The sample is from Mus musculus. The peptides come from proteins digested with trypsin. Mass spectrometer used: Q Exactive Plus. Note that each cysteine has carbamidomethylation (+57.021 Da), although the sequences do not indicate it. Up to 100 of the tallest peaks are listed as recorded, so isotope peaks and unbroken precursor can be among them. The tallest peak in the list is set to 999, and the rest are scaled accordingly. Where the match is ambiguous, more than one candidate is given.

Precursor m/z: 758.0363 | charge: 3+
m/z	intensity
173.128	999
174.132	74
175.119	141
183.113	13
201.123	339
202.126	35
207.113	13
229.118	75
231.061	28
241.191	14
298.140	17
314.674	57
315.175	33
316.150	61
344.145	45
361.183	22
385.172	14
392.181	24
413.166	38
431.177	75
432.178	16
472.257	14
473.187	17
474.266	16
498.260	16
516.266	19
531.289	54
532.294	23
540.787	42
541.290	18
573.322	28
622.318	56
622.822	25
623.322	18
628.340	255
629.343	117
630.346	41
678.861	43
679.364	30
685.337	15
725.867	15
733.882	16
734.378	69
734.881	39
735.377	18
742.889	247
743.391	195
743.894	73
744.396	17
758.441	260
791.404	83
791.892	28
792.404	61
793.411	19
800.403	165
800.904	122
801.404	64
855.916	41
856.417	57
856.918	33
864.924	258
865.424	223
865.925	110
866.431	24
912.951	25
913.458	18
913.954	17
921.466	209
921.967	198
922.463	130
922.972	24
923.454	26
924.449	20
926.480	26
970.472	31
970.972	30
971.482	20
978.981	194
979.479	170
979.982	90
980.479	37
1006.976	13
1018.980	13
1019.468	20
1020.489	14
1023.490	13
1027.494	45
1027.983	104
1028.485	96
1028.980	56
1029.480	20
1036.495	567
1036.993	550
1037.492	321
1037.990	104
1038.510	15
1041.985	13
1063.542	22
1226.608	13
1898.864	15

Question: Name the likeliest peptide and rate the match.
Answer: SIDDLEDQLYHQLEQNRR (prob. 99%)

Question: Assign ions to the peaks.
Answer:
y1: 175.12
y4: 573.32
y7^2: 472.26
y8^2: 540.79
y9^2: 622.32
y10^2: 678.86
y11^2: 742.89
y12^2: 800.40
y13^2: 864.92
y14^2: 921.47
y15^2: 978.98
y16^2: 1036.50
b2: 201.12
b3: 316.15
b4: 431.18
y5-NH3: 685.34
y7-NH3: 926.48
y8-NH3: 1063.54
y9-NH3: 1226.61
y11-H2O^2: 733.88
y11-NH3^2: 734.38
y12-H2O^2: 791.40
y12-NH3^2: 791.89
y13-H2O^2: 855.92
y13-NH3^2: 856.42
y14-NH3^2: 912.95
y15-NH3^2: 970.47
y16-H2O^2: 1027.49
y16-NH3^2: 1027.98
b2-H2O: 183.11
b3-H2O: 298.14
b4-H2O: 413.17
a2: 173.13
int ID: 229.12
int DD: 231.06
int IDD: 344.15
int DDLE: 473.19
a2 isotope: 174.13
b2 isotope: 202.13
b4 isotope: 432.18
y8^2 isotope: 541.29
y9^2 isotope: 622.82
y9^2 2nd isotope: 623.32
y10^2 isotope: 679.36
y11-NH3^2 isotope: 734.88
y11-NH3^2 2nd isotope: 735.38
y11^2 isotope: 743.39
y11^2 2nd isotope: 743.89
y11^2 3rd isotope: 744.40
y12^2 isotope: 800.90
y12^2 2nd isotope: 801.40
y13-NH3^2 isotope: 856.92
y13^2 isotope: 865.42
y13^2 2nd isotope: 865.93
y13^2 3rd isotope: 866.43
y14-NH3^2 isotope: 913.46
y14-NH3^2 2nd isotope: 913.95
y14^2 isotope: 921.97
y14^2 2nd isotope: 922.46
y14^2 3rd isotope: 922.97
y15-NH3^2 isotope: 970.97
y15-NH3^2 2nd isotope: 971.48
y15^2 isotope: 979.48
y15^2 2nd isotope: 979.98
y15^2 3rd isotope: 980.48
y16-NH3^2 isotope: 1028.49
y16-NH3^2 2nd isotope: 1028.98
y16-NH3^2 3rd isotope: 1029.48
y16^2 isotope: 1036.99
y16^2 2nd isotope: 1037.49
y16^2 3rd isotope: 1037.99

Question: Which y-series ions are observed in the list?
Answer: y1, y4, y7, y8, y9, y10, y11, y12, y13, y14, y15 and y16.

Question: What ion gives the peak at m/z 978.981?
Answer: Peak at m/z 978.981, assigned y15^2: the last 15 residues (DLEDQLYHQLEQNRR), charge 2+.

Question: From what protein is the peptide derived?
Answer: Tropomyosin 1, alpha (Tpm1, E9Q452), residues 252 to 269.

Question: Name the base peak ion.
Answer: At m/z 173.128: a2, corresponding to the first 2 residues (SI), charge 1+, minus CO.